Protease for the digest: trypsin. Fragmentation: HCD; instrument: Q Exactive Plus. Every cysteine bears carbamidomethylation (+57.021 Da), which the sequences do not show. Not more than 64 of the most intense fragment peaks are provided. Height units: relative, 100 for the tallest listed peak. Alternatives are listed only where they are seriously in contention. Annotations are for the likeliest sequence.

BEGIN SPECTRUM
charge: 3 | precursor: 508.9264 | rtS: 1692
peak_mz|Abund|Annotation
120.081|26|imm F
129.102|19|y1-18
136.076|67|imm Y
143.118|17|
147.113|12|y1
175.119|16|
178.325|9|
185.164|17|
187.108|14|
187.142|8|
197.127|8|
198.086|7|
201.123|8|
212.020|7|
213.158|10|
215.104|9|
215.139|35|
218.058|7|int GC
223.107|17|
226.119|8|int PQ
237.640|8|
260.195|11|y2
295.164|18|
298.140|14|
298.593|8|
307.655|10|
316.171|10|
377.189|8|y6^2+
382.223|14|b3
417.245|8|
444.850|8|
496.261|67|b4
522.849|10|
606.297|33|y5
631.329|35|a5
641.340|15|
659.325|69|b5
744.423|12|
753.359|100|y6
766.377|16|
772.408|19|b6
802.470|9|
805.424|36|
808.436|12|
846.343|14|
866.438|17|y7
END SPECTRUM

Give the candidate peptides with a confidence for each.
RPQNYLFGCELK
P(correct): 0.99

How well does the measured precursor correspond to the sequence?
theoretical_mz=508.9258; error=+1.2 ppm.